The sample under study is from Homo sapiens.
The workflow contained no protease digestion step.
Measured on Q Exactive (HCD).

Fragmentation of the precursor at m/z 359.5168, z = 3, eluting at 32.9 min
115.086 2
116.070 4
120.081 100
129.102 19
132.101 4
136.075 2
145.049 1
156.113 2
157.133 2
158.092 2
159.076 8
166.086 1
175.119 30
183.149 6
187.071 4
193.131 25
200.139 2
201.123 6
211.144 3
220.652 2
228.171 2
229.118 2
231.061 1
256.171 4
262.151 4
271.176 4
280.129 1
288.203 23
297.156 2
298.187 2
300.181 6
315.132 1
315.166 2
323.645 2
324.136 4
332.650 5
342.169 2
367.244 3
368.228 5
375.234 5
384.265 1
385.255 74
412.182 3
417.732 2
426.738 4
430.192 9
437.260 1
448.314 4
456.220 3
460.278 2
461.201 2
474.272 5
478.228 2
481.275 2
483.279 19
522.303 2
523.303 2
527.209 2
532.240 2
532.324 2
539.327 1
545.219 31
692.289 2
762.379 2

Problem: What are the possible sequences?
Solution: DAKDDFPLR
Chance of being right: 0.99

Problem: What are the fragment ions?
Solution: 120.08 -> imm F | 158.09 -> y1-17 | 159.08 -> a2 | 175.12 -> y1 | 183.15 -> PL-28 internal | 187.07 -> b2 | 193.13 -> y3^2 | 200.14 -> AK internal | 211.14 -> PL internal | 231.06 -> DD internal | 271.18 -> y2-17 | 288.20 -> y2 | 297.16 -> b3-18 | 315.17 -> b3 | 367.24 -> y3-18 | 368.23 -> y3-17 | 385.26 -> y3 | 412.18 -> b4-18 | 430.19 -> b4 | 527.21 -> b5-18 | 532.32 -> y4 | 545.22 -> b5 | 692.29 -> b6 | 762.38 -> y6

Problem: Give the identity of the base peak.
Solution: That's imm F at m/z 120.081, in other words the immonium ion of phenylalanine.

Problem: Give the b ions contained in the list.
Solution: b2, b3, b4, b5 and b6.